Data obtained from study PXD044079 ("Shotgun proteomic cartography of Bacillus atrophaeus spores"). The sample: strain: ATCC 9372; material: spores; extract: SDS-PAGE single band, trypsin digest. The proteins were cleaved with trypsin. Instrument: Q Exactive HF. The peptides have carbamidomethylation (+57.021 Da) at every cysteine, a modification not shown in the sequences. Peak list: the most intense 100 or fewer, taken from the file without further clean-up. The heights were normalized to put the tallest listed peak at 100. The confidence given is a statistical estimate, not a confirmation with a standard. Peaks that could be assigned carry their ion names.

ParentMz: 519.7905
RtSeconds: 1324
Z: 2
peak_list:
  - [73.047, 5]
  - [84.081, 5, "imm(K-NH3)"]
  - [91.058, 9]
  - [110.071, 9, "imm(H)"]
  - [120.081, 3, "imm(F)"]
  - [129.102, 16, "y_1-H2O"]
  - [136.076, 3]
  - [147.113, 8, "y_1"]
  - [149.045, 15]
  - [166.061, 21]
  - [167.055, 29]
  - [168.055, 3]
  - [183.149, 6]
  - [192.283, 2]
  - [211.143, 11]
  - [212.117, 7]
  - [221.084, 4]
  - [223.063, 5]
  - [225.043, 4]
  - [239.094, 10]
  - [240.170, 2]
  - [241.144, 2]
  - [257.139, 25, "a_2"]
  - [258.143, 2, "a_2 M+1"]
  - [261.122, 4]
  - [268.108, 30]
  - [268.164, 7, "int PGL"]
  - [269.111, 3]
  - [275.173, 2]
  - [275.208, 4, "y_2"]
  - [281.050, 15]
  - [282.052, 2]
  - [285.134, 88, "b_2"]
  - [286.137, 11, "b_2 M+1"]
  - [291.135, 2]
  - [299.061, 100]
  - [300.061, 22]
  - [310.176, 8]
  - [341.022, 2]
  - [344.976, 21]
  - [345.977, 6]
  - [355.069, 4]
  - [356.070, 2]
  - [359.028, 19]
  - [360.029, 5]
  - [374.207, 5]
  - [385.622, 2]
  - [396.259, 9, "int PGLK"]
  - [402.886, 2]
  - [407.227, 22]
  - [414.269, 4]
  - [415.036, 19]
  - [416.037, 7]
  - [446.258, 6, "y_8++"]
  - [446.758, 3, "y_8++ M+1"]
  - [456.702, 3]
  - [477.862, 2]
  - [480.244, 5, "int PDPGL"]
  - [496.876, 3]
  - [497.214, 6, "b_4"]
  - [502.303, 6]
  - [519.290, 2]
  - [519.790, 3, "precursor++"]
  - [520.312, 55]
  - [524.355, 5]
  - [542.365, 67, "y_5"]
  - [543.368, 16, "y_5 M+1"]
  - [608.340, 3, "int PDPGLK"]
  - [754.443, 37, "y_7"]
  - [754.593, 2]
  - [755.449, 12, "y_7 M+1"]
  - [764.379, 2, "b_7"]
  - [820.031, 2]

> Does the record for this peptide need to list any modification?
Nope.

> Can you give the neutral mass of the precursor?
Taking the proton mass 1.00728 off the m/z and then multiplying by 2 gives 1037.566 Da.

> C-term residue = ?
Lysine, written K.

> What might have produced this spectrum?
1. FHPDPGLKK, firm, 99%

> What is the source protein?
Rieske [2Fe-2S] oxygenase (BATR1942_02845, A0ABM5LUR7), residues 397 to 405.

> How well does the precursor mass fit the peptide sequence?
From the calculated m/z, 519.7902, an error of +0.6 ppm follows.

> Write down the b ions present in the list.
b2, b4 and b7.

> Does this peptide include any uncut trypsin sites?
1 skipped, after K8.